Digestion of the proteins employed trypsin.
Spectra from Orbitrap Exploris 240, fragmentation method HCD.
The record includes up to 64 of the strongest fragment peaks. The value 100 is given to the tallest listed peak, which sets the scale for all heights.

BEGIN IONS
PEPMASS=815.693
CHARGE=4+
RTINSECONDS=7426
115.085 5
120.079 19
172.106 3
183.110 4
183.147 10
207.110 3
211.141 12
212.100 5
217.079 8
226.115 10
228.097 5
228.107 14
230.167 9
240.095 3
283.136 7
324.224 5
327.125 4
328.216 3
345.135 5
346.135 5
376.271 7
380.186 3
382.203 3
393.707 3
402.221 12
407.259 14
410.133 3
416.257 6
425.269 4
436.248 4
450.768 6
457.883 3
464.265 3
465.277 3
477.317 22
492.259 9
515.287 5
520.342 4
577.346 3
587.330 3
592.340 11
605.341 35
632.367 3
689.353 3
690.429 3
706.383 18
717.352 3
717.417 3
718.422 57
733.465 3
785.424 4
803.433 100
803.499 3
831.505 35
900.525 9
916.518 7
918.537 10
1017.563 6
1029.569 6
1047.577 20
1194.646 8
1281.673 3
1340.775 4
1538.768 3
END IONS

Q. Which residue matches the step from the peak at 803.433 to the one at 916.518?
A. The gap equals 113.085 and corresponds to leucine or isoleucine (L/I), which has a residue mass of 113.084.

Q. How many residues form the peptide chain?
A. Peptide length = 25 residues.

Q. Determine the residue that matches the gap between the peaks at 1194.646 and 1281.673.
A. Delta = 87.027; match: serine (S) (residue mass 87.032).

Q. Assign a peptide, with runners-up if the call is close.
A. [TMT6plex]-DFILISEFSEQVGPQPLLTIPNDTK[TMT6plex] 99%

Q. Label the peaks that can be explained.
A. 120.079 immonium F, 183.147 internal PL-28, 211.141 internal PL, 212.100 internal PN, 217.079 internal SE, 226.115 internal PQ, 230.167 tag ion, 283.136 internal GPQ, 324.224 internal PLL, 327.125 internal PND, 328.216 internal LLT, 345.135 internal SEQ, 376.271 y1, 380.186 internal GPQP, 382.203 internal QVGP, 393.707 y5-17(2+), 402.221 y5(2+), 425.269 internal PLLT, 436.248 internal PQPL, 464.265 a2, 477.317 y2, 492.259 b2, 577.346 a3, 587.330 b3-18, 592.340 y3, 605.341 b3, 689.353 y4-17, 690.429 a4, 706.383 y4, 718.422 b4, 785.424 y5-18, 803.433 y5, 831.505 b5, 900.525 b6-18, 916.518 y6, 918.537 b6, 1017.563 y7, 1029.569 b7-18, 1047.577 b7, 1194.646 b8, 1281.673 b9, 1340.775 y10, 1538.768 b11

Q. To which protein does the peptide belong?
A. Guanine nucleotide exchange protein SMCR8 (Smcr8, Q3UMB5), residues 56 to 80.

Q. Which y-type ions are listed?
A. y1, y2, y3, y4, y5, y6, y7 and y10.